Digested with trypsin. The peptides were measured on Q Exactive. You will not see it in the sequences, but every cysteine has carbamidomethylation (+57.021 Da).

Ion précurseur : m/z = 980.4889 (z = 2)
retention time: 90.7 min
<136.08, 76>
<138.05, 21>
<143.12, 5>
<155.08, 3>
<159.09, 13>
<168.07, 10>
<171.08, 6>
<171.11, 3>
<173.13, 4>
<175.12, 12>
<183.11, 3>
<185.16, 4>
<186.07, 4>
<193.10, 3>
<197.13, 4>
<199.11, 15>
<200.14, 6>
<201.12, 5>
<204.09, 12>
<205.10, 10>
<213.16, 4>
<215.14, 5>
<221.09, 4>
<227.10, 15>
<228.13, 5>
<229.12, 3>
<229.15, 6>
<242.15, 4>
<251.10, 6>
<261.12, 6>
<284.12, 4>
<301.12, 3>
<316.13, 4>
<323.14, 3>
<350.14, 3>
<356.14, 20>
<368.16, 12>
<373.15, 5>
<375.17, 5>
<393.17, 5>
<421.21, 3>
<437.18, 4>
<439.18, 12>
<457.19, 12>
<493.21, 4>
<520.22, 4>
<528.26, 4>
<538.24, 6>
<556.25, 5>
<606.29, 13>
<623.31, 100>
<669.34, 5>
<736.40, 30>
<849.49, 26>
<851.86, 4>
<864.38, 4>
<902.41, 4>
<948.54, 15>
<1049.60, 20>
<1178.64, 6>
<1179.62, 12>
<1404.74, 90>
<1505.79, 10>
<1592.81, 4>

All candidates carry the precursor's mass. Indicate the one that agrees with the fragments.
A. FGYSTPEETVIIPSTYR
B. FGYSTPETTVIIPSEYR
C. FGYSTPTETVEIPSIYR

Option A: FGYSTPEETVIIPSTYR. Matches among the b and y ions: 12 for A, 7 for B and 6 for C.

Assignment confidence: 0.99
Fragment matches:
y1 +R: 175.12
y5: 623.31
y6 +I: 736.40
y7 +I: 849.49
y8 +V: 948.54
y9 +T: 1049.60
y10 +E: 1178.64
y12 +PE: 1404.74
y13 +T: 1505.79
y14 +S: 1592.81
b2 +FG: 205.10
b3 +Y: 368.16
y5-NH3: 606.29
b4-H2O: 437.18
b5-H2O: 538.24
TP-CO internal: 171.11
TV-CO internal: 173.13
TV-H2O internal: 183.11
VI-CO internal: 185.16
GY-CO internal: 193.10
TP internal: 199.11
TV internal: 201.12
VI internal: 213.16
GY internal: 221.09
PE internal: 227.10
YS internal: 251.10
PEE internal: 356.14
TPEE internal: 457.19
PEETVI internal: 669.34
immonium Y: 136.08